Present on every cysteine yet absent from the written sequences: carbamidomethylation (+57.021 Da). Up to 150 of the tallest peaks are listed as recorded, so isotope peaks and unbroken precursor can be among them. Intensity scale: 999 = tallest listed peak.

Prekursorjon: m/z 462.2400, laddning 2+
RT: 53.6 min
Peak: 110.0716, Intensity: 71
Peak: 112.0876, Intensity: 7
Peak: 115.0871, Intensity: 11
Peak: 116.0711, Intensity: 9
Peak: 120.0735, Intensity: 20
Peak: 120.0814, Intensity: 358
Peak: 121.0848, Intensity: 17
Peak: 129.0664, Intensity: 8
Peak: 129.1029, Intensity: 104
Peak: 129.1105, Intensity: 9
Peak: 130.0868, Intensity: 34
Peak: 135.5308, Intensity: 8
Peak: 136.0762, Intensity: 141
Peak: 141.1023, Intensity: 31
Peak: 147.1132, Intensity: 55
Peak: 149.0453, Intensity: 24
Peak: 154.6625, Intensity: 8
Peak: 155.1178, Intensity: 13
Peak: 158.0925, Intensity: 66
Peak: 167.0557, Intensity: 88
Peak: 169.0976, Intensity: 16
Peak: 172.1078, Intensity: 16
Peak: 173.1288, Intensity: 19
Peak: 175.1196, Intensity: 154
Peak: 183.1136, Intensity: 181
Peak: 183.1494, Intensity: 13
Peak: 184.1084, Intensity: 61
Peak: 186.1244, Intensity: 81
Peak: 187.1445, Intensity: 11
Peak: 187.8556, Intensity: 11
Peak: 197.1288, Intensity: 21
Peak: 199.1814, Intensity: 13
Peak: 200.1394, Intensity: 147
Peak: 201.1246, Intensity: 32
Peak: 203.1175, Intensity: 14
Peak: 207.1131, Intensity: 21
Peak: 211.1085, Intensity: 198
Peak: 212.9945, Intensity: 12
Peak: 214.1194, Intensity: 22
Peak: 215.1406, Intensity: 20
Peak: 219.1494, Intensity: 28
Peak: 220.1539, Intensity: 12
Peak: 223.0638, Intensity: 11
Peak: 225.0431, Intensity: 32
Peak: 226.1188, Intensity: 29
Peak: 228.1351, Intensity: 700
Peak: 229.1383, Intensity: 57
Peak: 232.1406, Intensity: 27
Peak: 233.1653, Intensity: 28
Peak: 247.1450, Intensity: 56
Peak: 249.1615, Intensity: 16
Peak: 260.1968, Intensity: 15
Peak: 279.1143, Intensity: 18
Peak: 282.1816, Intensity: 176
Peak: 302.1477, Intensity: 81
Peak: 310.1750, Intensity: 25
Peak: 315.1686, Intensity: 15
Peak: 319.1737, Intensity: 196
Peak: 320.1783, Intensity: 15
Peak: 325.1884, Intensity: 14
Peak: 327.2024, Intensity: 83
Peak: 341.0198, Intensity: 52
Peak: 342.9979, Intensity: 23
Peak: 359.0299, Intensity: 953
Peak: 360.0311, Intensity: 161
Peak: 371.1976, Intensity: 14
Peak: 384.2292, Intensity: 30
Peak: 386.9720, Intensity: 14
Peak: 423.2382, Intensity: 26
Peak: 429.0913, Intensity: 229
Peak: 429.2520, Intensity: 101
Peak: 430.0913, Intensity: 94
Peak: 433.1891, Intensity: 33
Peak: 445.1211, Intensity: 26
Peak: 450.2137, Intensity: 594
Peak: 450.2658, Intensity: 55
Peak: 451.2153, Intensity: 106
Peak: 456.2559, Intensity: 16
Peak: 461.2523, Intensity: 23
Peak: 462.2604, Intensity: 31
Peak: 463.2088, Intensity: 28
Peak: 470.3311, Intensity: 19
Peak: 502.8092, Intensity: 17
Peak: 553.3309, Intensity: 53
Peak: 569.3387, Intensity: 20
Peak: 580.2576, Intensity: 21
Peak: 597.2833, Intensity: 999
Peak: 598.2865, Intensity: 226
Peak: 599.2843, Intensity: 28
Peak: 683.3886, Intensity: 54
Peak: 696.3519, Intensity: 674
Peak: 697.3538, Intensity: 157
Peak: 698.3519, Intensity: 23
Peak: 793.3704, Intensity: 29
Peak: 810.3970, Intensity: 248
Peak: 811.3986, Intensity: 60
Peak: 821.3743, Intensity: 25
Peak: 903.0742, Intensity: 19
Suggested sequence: LNVFMSGR
ID confidence: 0.90
Other contenders: none in contention
Mass error: -4.4 ppm
Explained intensity: 61%
Backbone bonds with an ion: 7 of 7
Taxon: Homo sapiens
Fragment matches:
* 175.1196 = y1
* 232.1406 = y2
* 319.1737 = y3
* 450.2137 = y4
* 597.2833 = y5
* 696.3519 = y6
* 810.3970 = y7
* 228.1351 = b2
* 327.2024 = b3
* 158.0925 = y1-NH3
* 302.1477 = y3-NH3
* 433.1891 = y4-NH3
* 580.2576 = y5-NH3
* 793.3704 = y7-NH3
* 211.1085 = b2-NH3
* 310.1750 = b3-NH3
* 200.1394 = a2
* 186.1244 = internal NV-CO
* 214.1194 = internal NV
* 219.1494 = internal VF-CO
* 247.1450 = internal VF
* 112.0876 = immonium R-NH3
* 120.0814 = immonium F
* 121.0848 = immonium F isotope
* 229.1383 = b2 isotope
* 320.1783 = y3 isotope
* 451.2153 = y4 isotope
* 598.2865 = y5 isotope
* 599.2843 = y5 2nd isotope
* 697.3538 = y6 isotope
* 698.3519 = y6 2nd isotope
* 811.3986 = y7 isotope

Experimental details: Biological source: Homo sapiens. Fragmentation method: HCD.